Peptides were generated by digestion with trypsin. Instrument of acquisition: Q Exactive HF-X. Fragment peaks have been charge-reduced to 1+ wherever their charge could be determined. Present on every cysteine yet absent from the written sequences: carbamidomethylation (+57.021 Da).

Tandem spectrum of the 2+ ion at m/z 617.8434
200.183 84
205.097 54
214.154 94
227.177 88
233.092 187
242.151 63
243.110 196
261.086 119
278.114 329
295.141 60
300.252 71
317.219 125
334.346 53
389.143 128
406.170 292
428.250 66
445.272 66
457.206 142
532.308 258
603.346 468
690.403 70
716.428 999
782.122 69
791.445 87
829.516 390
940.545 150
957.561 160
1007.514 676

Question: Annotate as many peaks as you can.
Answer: {"317.219": "y3+ +GLK", "445.272": "y4+ +Q", "532.308": "y5+ +S", "603.346": "y6+ +A", "716.428": "y7+ +L", "829.516": "y8+ +I", "957.561": "y9+ +Q", "278.114": "b2+ +YN", "406.170": "b3+ +Q", "428.250": "y4-NH3+", "940.545": "y9-NH3+", "261.086": "b2-NH3+", "389.143": "b3-NH3+", "214.154": "int(QI-CO)", "227.177": "int(IL)", "242.151": "int(QI)", "243.110": "int(NQ)"}

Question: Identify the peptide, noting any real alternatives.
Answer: YNQILASQGLK (very high, 99%)

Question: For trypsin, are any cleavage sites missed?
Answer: Missed cleavages: none.

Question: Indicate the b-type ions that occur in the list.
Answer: b2 and b3.